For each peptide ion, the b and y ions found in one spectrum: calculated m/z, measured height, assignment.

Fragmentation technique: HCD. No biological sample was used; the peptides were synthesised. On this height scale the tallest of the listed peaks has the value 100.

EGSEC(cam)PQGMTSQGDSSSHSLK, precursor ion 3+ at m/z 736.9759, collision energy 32
-----
147.113 (7) <y1>
187.071 (7) <b2>
260.197 (5) <y2>
274.103 (7) <b3>
329.680 (1) <y6++>
347.229 (17) <y3>
373.196 (4) <y7++>
403.146 (7) <b4>
430.709 (2) <y8++>
459.220 (5) <y9++>
484.288 (10) <y4>
523.249 (4) <y10++>
563.177 (7) <b5>
566.765 (9) <y11++>
571.320 (11) <y5>
617.289 (9) <y12++>
658.352 (10) <y6>
660.229 (1) <b6>
682.809 (2) <y13++>
711.320 (12) <y14++>
745.384 (30) <y7>
775.349 (7) <y15++>
788.288 (3) <b7>
823.876 (100) <y16++>
845.309 (10) <b8>
860.411 (14) <y8>
903.891 (16) <y17++>
917.432 (64) <y9>
968.412 (2) <y18++>
976.350 (4) <b9>
1045.491 (10) <y10>
1077.398 (2) <b10>
1132.523 (24) <y11>
1233.571 (22) <y12>
1364.611 (4) <y13>
1421.633 (20) <y14>
1549.691 (2) <y15>
1646.744 (1) <y16>
-----

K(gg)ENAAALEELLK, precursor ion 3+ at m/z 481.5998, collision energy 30
-----
147.113 (15) <y1>
260.197 (20) <y2>
279.138 (6) <b4++>
314.656 (5) <b5++>
350.175 (3) <b6++>
372.729 (13) <y6++>
373.281 (12) <y3>
408.247 (2) <y7++>
486.231 (26) <b3>
502.324 (29) <y4>
557.268 (100) <b4>
628.305 (50) <b5>
631.366 (90) <y5>
699.342 (54) <b6>
744.450 (69) <y6>
812.426 (5) <b7>
815.487 (80) <y7>
886.524 (12) <y8>
941.469 (1) <b8>
957.562 (1) <y9>
1070.511 (2) <b9>
-----

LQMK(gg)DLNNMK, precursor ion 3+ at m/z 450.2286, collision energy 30
-----
147.113 (35) <y1>
242.150 (84) <b2>
278.153 (24) <y2>
373.190 (10) <b3>
392.196 (32) <y3>
488.748 (21) <y7++>
506.239 (83) <y4>
554.268 (37) <y8++>
601.786 (2) <b9++>
615.328 (2) <b4>
619.323 (50) <y5>
730.355 (6) <b5>
734.350 (100) <y6>
957.482 (2) <b7>
976.488 (13) <y7>
-----

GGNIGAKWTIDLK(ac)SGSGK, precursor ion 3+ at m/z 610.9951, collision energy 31
-----
115.050 (10) <b2>
147.113 (7) <y1>
204.134 (9) <y2>
229.093 (58) <b3>
291.166 (10) <y3>
303.166 (2) <y6++>
342.177 (10) <b4>
348.188 (22) <y4>
359.708 (9) <y7++>
417.222 (7) <y8++>
435.220 (71) <y5>
443.233 (17) <b9++>
470.236 (5) <b6>
473.764 (2) <y9++>
605.325 (61) <y6>
681.375 (16) <y12++>
716.893 (5) <y13++>
718.409 (38) <y7>
745.404 (51) <y14++>
784.410 (11) <b8>
801.946 (16) <y15++>
833.436 (100) <y8>
885.458 (28) <b9>
946.520 (24) <y9>
998.542 (3) <b10>
1047.568 (34) <y10>
1113.569 (13) <b11>
1226.653 (6) <b12>
1233.647 (29) <y11>
-----

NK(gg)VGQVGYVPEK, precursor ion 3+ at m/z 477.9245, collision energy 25
-----
147.113 (5) <y1>
236.642 (2) <y4++>
257.143 (1) <b4++>
276.155 (2) <y2>
318.174 (2) <y5++>
321.172 (9) <b5++>
346.684 (2) <y6++>
357.188 (16) <b2>
370.706 (4) <b6++>
373.208 (76) <y3>
396.219 (6) <y7++>
456.257 (14) <b3>
472.277 (26) <y4>
480.749 (3) <b8++>
513.278 (6) <b4>
538.293 (3) <y10++>
635.340 (22) <y5>
641.337 (58) <b5>
659.362 (4) <y11++>
692.361 (100) <y6>
740.405 (5) <b6>
791.430 (24) <y7>
797.426 (8) <b7>
960.490 (5) <b8>
976.510 (2) <y9>
-----

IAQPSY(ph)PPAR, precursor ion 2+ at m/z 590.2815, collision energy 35
-----
175.119 (7) <y1>
185.128 (12) <b2>
313.187 (5) <b3>
343.209 (3) <y3>
385.665 (2) <y6++>
434.192 (33) <y7++>
440.262 (40) <y4>
683.291 (6) <y5>
770.323 (16) <y6>
867.376 (100) <y7>
1066.472 (2) <y9>
-----

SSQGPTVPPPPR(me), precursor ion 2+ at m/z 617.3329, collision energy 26
-----
360.151 (4) <b4>
383.240 (1) <y3>
437.761 (5) <y8++>
480.293 (3) <y4>
530.301 (3) <y10++>
577.346 (100) <y5>
657.320 (12) <b7>
676.414 (3) <y6>
874.515 (9) <y8>
931.536 (10) <y9>
-----

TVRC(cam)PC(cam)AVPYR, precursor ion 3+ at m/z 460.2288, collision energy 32
-----
175.119 (22) <y1>
201.123 (7) <b2>
218.121 (11) <y3++>
259.131 (2) <b4++>
307.658 (4) <b5++>
338.182 (6) <y2>
357.224 (4) <b3>
387.673 (7) <b6++>
423.191 (6) <b7++>
431.716 (2) <y7++>
435.235 (100) <y3>
517.255 (14) <b4>
534.303 (20) <y4>
589.781 (45) <y9++>
605.341 (23) <y5>
639.316 (10) <y10++>
765.371 (5) <y6>
774.339 (7) <b6>
845.376 (26) <b7>
862.424 (3) <y7>
944.444 (1) <b8>
-----

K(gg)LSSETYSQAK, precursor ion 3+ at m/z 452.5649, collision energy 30
-----
147.113 (11) <y1>
218.150 (20) <y2>
298.656 (9) <y5++>
346.208 (10) <y3>
349.179 (20) <y6++>
356.229 (17) <b2>
380.695 (3) <b6++>
433.241 (100) <y4>
443.261 (16) <b3>
530.293 (12) <b4>
596.304 (74) <y5>
659.336 (27) <b5>
697.352 (44) <y6>
760.384 (13) <b6>
826.394 (5) <y7>
913.426 (3) <y8>
1000.458 (1) <y9>
-----